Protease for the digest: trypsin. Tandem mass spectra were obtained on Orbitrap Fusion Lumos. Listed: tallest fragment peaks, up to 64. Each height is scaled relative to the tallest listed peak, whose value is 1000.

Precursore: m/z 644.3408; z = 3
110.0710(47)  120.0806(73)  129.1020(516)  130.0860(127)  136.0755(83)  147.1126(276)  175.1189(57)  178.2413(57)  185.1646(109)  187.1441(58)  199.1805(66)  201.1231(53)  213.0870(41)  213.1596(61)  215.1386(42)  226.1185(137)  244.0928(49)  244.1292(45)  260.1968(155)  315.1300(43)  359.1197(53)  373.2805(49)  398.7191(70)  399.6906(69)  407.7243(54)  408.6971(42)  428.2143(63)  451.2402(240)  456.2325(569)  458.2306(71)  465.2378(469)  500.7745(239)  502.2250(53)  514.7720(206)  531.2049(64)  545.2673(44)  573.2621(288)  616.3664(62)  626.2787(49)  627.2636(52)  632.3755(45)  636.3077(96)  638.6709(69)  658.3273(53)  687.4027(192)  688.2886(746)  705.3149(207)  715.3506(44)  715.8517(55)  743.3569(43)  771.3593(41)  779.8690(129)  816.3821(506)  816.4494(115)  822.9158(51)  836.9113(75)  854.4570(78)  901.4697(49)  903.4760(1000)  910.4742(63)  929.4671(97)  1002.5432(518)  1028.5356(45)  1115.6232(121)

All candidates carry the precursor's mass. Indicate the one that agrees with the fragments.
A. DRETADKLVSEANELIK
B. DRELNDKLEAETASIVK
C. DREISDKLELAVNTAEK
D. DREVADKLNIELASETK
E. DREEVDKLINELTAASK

Pick A, DRETADKLVSEANELIK.

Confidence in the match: 0.99
Ion assignments:
129.1020,y1-H2O
130.0860,y1-NH3
147.1126,y1
185.1646,internal-LV-CO
187.1441,y3 2+
213.1596,internal-LV
244.0928,internal-NE
244.1292,internal-DK
260.1968,y2
315.1300,internal-EAN
373.2805,y3
399.6906,b7-H2O 2+
408.6971,b7 2+
428.2143,internal-ANEL
456.2325,b8-H2O 2+
465.2378,b8 2+
502.2250,b4
514.7720,b9 2+
545.2673,a5
573.2621,b5
616.3664,y5
638.6709,prec-NH3 3+
658.3273,b12 2+
687.4027,y6
688.2886,b6
715.3506,b13 2+
715.8517,b13 2+ iso1
771.3593,b14-NH3 2+
779.8690,b14 2+
816.3821,b7
816.4494,y7
901.4697,a8
903.4760,y8
929.4671,b8
1002.5432,y9
1028.5356,b9
1115.6232,y10